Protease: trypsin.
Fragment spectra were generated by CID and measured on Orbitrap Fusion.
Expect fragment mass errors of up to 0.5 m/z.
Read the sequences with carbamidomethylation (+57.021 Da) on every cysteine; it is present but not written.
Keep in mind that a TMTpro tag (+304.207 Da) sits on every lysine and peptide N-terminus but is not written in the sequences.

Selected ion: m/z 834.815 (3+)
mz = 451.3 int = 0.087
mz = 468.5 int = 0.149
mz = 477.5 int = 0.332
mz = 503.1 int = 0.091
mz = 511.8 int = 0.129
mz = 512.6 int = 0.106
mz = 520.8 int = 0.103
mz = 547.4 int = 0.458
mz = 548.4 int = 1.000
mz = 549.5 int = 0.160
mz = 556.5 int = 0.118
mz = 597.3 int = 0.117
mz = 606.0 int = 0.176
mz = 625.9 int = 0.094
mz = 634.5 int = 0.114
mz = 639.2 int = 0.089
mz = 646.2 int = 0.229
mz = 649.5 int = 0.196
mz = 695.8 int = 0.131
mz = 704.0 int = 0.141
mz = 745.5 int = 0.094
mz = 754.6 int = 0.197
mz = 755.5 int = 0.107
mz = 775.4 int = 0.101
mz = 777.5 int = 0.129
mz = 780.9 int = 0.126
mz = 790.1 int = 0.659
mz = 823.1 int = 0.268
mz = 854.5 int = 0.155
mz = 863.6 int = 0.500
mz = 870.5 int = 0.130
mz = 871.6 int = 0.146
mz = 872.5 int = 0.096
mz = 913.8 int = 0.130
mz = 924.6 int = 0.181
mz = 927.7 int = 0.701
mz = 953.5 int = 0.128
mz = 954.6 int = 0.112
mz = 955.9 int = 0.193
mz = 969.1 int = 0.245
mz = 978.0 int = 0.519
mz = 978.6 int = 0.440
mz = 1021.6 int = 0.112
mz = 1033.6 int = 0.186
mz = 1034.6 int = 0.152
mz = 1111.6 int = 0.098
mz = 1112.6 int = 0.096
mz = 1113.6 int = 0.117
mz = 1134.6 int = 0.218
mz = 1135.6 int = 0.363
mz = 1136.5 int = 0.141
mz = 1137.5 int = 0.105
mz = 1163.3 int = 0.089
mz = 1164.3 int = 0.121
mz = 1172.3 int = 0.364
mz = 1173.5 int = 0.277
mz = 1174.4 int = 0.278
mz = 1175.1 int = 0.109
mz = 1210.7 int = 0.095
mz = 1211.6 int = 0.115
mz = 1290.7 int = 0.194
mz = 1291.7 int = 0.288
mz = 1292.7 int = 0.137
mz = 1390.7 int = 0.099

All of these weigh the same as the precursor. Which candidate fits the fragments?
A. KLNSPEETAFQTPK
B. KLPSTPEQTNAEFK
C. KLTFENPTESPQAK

Which one? A, KLNSPEETAFQTPK.

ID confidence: 0.99
Peak identities: 451.3 (y1), 548.4 (y2), 649.5 (y3), 777.5 (y4), 924.6 (y5), 704.0 (b7 2+), 754.6 (b8 2+), 790.1 (b9 2+), 863.6 (b10 2+), 927.7 (b11 2+), 978.0 (b12 2+), 549.5 (y2 M+1)